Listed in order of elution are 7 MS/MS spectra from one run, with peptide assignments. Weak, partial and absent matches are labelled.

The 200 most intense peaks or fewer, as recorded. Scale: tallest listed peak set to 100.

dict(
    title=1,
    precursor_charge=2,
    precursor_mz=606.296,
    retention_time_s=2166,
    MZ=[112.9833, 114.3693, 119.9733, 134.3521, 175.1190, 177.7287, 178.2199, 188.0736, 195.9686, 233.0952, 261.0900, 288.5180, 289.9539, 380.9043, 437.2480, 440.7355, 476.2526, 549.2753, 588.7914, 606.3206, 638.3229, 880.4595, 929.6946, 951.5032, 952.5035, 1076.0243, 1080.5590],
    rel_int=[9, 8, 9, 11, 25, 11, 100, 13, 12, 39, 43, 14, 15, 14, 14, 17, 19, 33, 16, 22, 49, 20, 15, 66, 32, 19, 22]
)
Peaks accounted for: 175.1190 = y1 | 233.0952 = a2 | 261.0900 = b2 | 437.2480 = y3 | 440.7355 = y6++ | 476.2526 = y7++ | 638.3229 = y5 | 880.4595 = y6 | 951.5032 = y7 | 952.5035 = y7 13C | 1080.5590 = y8
Proposed sequence: MEAK[GG]NSYVR
Posterior probability: 0.99

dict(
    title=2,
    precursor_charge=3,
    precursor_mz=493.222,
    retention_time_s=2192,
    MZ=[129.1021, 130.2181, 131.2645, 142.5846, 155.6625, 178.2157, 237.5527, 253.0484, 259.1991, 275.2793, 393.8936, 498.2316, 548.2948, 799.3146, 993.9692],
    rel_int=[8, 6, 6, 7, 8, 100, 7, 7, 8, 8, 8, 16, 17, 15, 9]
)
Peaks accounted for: 498.2316 = b4 | 548.2948 = y3 | 799.3146 = b7
Proposed sequence: RDPEEDGMMK[GG]R
Posterior probability: 0.90

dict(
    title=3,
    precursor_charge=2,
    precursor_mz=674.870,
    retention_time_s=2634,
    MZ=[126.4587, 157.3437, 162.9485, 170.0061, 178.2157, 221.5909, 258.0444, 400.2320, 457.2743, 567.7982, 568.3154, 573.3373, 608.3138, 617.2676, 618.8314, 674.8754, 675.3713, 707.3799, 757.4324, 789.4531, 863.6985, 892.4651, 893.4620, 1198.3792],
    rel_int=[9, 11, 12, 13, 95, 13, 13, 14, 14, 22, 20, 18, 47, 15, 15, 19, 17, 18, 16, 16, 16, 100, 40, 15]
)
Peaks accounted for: 457.2743 = b3 | 567.7982 = y10++ | 608.3138 = y6 | 707.3799 = y7 | 892.4651 = y9 | 893.4620 = y9 13C
Proposed sequence: LTK[GG]GQVGGTFAR
Posterior probability: 0.90

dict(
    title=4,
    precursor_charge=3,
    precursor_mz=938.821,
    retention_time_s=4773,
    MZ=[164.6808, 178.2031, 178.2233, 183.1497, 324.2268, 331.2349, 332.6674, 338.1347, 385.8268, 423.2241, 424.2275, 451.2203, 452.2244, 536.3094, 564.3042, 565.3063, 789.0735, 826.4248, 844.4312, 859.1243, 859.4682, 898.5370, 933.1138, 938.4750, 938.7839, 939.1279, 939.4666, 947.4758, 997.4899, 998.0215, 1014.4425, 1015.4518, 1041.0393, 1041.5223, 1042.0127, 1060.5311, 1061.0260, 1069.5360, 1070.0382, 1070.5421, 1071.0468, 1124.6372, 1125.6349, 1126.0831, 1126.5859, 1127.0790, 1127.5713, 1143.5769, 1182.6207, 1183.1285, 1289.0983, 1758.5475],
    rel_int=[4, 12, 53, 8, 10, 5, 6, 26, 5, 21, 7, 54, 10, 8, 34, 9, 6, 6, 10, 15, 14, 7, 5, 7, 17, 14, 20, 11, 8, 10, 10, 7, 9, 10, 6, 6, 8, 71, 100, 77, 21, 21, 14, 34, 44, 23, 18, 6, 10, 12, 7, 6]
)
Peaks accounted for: 324.2268 = internal PLL | 331.2349 = y3 | 338.1347 = b3 | 423.2241 = a4 | 424.2275 = a4 13C | 451.2203 = b4 | 452.2244 = b4 13C | 536.3094 = a5 | 564.3042 = b5 | 565.3063 = b5 13C | 898.5370 = y10 | 1041.0393 = y20++ | 1060.5311 = y21-H2O++ | 1061.0260 = y21-H2O++ 13C | 1069.5360 = y21++ | 1070.0382 = y21++ 13C | 1070.5421 = y21++ 13C2 | 1071.0468 = y21++ 13C3 | 1124.6372 = y12 | 1125.6349 = y12 13C | 1126.0831 = y22++ | 1126.5859 = y22++ 13C | 1127.0790 = y22++ 13C2 | 1127.5713 = y22++ 13C3 | 1182.6207 = y23++ | 1183.1285 = y23++ 13C
Proposed sequence: [Gln->pyro-Glu]-QEPLLIGSTK[GG]SNMGHPEPASGLAALAK
Posterior probability: 0.90

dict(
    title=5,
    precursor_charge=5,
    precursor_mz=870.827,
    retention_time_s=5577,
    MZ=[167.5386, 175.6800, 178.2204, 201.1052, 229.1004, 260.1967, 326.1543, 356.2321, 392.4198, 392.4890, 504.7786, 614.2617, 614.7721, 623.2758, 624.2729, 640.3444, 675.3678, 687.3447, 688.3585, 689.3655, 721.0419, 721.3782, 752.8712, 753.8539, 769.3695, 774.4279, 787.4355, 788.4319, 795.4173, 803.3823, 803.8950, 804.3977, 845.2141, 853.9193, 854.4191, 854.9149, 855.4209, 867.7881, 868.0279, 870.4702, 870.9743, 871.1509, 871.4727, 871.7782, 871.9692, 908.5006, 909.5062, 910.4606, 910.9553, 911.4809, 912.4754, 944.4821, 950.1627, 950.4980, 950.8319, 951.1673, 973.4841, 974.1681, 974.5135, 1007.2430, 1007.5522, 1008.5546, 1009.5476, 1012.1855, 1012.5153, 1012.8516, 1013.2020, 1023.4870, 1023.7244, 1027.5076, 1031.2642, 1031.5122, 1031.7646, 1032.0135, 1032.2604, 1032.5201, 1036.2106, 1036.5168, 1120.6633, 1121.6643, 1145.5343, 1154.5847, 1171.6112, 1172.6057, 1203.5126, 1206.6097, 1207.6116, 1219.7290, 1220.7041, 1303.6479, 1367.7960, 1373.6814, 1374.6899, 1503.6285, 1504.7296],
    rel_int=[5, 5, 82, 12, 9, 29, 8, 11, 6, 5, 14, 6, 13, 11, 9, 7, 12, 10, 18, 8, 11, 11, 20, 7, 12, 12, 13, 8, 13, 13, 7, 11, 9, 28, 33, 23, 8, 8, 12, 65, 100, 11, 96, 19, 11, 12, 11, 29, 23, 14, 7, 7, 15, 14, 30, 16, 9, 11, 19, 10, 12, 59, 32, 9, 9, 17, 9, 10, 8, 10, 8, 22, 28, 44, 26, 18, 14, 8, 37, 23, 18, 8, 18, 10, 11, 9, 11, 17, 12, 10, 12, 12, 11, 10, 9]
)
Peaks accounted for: 201.1052 = a2 | 229.1004 = b2 | 260.1967 = y2 | 326.1543 = b3 | 504.7786 = y9++ | 675.3678 = y6 | 687.3447 = y12++ | 721.0419 = y18+++ | 721.3782 = y18+++ 13C | 752.8712 = y13++ | 769.3695 = b7 | 774.4279 = y7 | 803.3823 = y14++ | 853.9193 = y15++ | 854.4191 = y15++ 13C | 854.9149 = y15++ 13C2 | 855.4209 = y15++ 13C3 | 910.4606 = y16++ | 910.9553 = y16++ 13C | 911.4809 = y8 | 950.1627 = y24+++ | 950.4980 = y24+++ 13C | 950.8319 = y24+++ 13C2 | 951.1673 = y24+++ 13C3 | 1008.5546 = y9 | 1012.1855 = y26+++ | 1012.5153 = y26+++ 13C | 1012.8516 = y26+++ 13C2 | 1031.5122 = y17++ | 1032.0135 = y17++ 13C | 1032.5201 = y17++ 13C2 | 1154.5847 = y19++ | 1171.6112 = y10 | 1172.6057 = y10 13C | 1373.6814 = y12 | 1374.6899 = y12 13C | 1504.7296 = y13
Proposed sequence: MPPPQAFTC[Carbamidomethyl]NTADAPSKDIFVK[GG]LTTMAMYPHVTQADLK
Posterior probability: 0.65
Next best: MPPPQAFTC[Carbamidomethyl]NTADAPSK[GG]DIFVKLTTMAMYPHVTQADLK (confidence 0.30)
Positional isomers that this scan does not fully resolve.

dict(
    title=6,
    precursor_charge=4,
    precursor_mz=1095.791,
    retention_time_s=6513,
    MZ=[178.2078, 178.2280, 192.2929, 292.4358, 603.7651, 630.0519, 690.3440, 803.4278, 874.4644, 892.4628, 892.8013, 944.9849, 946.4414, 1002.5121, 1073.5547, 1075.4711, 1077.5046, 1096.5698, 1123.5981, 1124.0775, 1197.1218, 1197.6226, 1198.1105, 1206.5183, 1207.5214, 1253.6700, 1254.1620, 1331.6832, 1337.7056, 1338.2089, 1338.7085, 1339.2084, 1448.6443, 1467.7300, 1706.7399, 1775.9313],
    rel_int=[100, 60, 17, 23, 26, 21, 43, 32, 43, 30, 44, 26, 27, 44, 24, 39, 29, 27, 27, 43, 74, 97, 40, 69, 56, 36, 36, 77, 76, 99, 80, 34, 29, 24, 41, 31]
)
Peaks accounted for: 603.7651 = b10++ | 690.3440 = y6 | 803.4278 = y7 | 874.4644 = y8 | 946.4414 = b8 | 1002.5121 = y9 | 1075.4711 = b9 | 1123.5981 = y20++ | 1197.1218 = y21++ | 1197.6226 = y21++ 13C | 1206.5183 = b10 | 1207.5214 = b10 13C | 1253.6700 = y22++ | 1254.1620 = y22++ 13C | 1331.6832 = y11 | 1337.7056 = y24++ | 1338.2089 = y24++ 13C | 1338.7085 = y24++ 13C2 | 1339.2084 = y24++ 13C3 | 1448.6443 = b12 | 1706.7399 = b15
Proposed sequence: KTTDEELEEMLESGNPAIFTSGIIDSQISK[GG]QALSEIEGR
Posterior probability: 0.90

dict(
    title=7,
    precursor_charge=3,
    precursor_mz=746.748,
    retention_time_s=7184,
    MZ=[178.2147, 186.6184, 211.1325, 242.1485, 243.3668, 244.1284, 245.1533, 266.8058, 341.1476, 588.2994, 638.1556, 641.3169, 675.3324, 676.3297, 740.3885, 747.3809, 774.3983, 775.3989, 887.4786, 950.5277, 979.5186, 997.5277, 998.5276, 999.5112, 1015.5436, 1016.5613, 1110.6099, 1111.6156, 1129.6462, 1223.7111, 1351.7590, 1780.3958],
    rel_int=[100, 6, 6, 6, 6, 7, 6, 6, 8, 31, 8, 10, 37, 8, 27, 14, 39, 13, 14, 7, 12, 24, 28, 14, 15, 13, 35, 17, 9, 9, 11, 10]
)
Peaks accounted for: 242.1485 = internal IQ | 341.1476 = internal PEN | 588.2994 = y5 | 641.3169 = b5 | 675.3324 = y6 | 676.3297 = y6 13C | 740.3885 = b6 | 774.3983 = y7 | 775.3989 = y7 13C | 887.4786 = y8 | 979.5186 = b9-H2O | 997.5277 = b9 | 998.5276 = b9 13C | 1015.5436 = y9 | 1110.6099 = b10 | 1111.6156 = b10 13C | 1351.7590 = b12
Proposed sequence: HWLFGVLSGLIQIVSPENTK
Posterior probability: 0.90

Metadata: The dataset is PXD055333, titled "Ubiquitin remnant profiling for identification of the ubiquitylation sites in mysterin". The sample comes from Homo sapiens. Recorded for this sample: strain: HEK293T; material: cells; genotype: mysterin RING finger and RZ finger mutant (H4014N/H4509A) overexpression; extract: K-ε-GG ubiquitin remnant peptide enrichment. The peptides result from digestion with trypsin. Spectra from Orbitrap Fusion Lumos, fragmentation method HCD.